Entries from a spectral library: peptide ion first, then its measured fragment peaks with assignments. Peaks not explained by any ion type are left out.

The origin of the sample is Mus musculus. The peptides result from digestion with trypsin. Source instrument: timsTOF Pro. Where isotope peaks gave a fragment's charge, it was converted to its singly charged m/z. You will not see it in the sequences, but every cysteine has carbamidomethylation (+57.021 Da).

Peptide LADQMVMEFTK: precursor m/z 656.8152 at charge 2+
  300.1577 = 1300 b3
  359.1722 = 718 int QMV
  395.2242 = 4399 y3
  428.2131 = 1521 b4
  474.1982 = 3186 int DQMV
  498.2338 = 2932 y8-H2O²⁺
  524.2697 = 3740 y4
  559.2534 = 1114 b5
  754.3755 = 10000 y6
  885.4194 = 7412 y7
  996.4548 = 1821 y8-NH3
  1013.4875 = 2035 y8
  1110.5056 = 1046 y9-H2O
  1128.5045 = 5811 y9
  1181.5142 = 696 y10-H2O
  1199.5479 = 693 y10
ID confidence: 99%

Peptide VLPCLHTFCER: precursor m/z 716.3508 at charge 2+
  258.0877 = 876 int PC
  594.2364 = 305 y4-NH3
  712.3010 = 1012 y5
  821.4324 = 400 b7
  849.3672 = 1589 y6
  962.4485 = 681 y7
  1122.4764 = 641 y8
  1201.5164 = 431 y9-H2O
  1219.5319 = 10000 y9
  1332.6273 = 726 y10
ID confidence: 99%

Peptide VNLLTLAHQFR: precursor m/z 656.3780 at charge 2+
  266.1220 = 831 int HQ
  327.1986 = 388 b3
  436.7359 = 682 y7²⁺
  450.2422 = 324 y3
  523.3259 = 512 b5-H2O
  524.3006 = 406 b5-NH3
  541.3339 = 488 b5
  587.3054 = 1133 y4
  641.3126 = 200 y5-NH3
  658.3341 = 3247 y5
  754.3955 = 489 y6-NH3
  771.4240 = 3064 y6
  855.4458 = 1019 y7-NH3
  872.4722 = 10000 y7
  968.5308 = 442 y8-NH3
  985.5499 = 1428 y8
  1098.6559 = 319 y9
  1212.6938 = 312 y10
ID confidence: 99%

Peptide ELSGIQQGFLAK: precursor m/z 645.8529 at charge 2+
  215.1370 = 1461 a2
  225.1203 = 656 b2-H2O
  299.1694 = 557 int GIQ
  312.1534 = 1131 b3-H2O
  331.2321 = 869 y3
  333.1529 = 539 int QGF
  387.1851 = 1506 b4
  478.3009 = 1747 y4
  482.2580 = 1130 b5-H2O
  535.3228 = 4011 y5
  663.3806 = 5459 y6
  774.4174 = 6763 y7-NH3
  791.4384 = 10000 y7
  904.5220 = 2756 y8
  961.5414 = 4954 y9
  1048.5775 = 8652 y10
ID confidence: 99%

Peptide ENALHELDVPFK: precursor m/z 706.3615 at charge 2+
  294.1788 = 805 y2
  297.1165 = 841 b3-H2O
  391.2314 = 4175 y3
  490.3019 = 1914 y4
  492.7564 = 1012 y8²⁺
  495.2182 = 607 int HELD
  694.3154 = 671 b6
  847.4504 = 1240 y7
  904.4233 = 870 b8-H2O
  922.4284 = 3772 b8
  966.4863 = 942 y8-H2O
  984.5101 = 1366 y8
  985.5092 = 1372 y8 M+1
  1021.4904 = 4126 b9
  1097.5878 = 1082 y9
  1265.6483 = 1092 y11-NH3
  1411.7169 = 10000 parent
ID confidence: 99%